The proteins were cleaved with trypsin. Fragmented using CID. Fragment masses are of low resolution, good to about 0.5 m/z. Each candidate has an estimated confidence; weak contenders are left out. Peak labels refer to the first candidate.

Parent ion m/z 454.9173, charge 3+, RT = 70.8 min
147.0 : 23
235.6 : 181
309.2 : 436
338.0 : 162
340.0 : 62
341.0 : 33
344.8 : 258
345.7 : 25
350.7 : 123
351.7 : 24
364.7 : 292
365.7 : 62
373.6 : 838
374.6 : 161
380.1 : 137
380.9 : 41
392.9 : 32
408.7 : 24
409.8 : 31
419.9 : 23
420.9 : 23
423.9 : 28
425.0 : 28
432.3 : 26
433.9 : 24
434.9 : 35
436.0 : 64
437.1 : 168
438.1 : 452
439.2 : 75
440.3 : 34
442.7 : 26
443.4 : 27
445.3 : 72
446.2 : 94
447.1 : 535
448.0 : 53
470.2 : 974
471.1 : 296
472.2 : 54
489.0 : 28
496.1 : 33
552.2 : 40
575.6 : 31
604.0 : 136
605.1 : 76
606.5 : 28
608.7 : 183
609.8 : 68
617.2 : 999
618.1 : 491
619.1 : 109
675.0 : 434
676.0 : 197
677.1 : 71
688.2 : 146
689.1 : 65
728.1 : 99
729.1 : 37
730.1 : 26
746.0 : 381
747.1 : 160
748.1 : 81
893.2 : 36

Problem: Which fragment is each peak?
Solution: 147.0 [y1], 470.2 [y4], 235.6 [y4++], 617.2 [y5], 309.2 [y5++], 688.2 [y6], 344.8 [y6++], 380.1 [y7++], 489.0 [b4], 604.0 [b5], 675.0 [b6], 338.0 [b6++], 746.0 [b7], 373.6 [b7++], 893.2 [b8], 447.1 [b8++], 552.2 [b10++], 608.7 [b11++], 728.1 [b7-H2O], 364.7 [b7-H2O++], 438.1 [y8++ or b8-H2O++], 471.1 [y4 isotope], 618.1 [y5 isotope], 676.0 [b6 isotope], 689.1 [y6 isotope], 729.1 [b7-H2O isotope], 747.1 [b7 isotope]

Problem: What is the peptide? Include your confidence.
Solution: M[+15.9949]ELVDAAFPLLK
Confidence: very strong

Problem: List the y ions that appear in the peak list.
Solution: y1, y4, y5, y6 and y7.